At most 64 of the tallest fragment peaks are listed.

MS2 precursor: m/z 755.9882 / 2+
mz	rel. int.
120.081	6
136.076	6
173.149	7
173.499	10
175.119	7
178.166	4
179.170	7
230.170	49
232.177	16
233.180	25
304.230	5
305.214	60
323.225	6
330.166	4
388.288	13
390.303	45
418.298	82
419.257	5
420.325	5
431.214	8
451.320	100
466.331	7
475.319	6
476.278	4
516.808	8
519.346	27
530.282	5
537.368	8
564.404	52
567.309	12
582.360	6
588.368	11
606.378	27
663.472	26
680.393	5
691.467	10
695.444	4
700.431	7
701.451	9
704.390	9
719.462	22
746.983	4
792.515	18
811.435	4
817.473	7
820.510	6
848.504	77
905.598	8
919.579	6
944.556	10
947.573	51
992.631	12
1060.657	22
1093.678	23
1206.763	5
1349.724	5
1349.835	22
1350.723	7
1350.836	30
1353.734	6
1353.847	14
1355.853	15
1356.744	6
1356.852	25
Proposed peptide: [+304.2071]-ITSLEVIK[+304.2071]
Assignment confidence: confident
Intensity explained: 63% | Cleavages seen: 7 of 7 | Order not shown by the fragments: none
Marked peaks: {"305.21": "tag ion", "330.17": "int SLE", "390.30": "a1", "418.30": "b1", "431.21": "int TSLE", "451.32": "y1", "519.35": "b2", "564.40": "y2", "588.37": "b3-H2O", "606.38": "b3", "663.47": "y3", "691.47": "a4", "701.45": "b4-H2O", "719.46": "b4", "746.98": "p-H2O^2", "792.52": "y4", "820.51": "a5", "848.50": "b5", "905.60": "y5", "919.58": "a6", "947.57": "b6", "992.63": "y6", "1060.66": "b7", "1093.68": "y7"}

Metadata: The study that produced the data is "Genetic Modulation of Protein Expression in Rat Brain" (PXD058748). The sample was sourced from Rattus norvegicus. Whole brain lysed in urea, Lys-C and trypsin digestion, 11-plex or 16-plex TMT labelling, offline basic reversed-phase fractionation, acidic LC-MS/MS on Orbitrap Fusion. Recorded for this sample: material: whole brain. Protease: trypsin. Mass spectrometer: Orbitrap Fusion. Fragmentation method: HCD.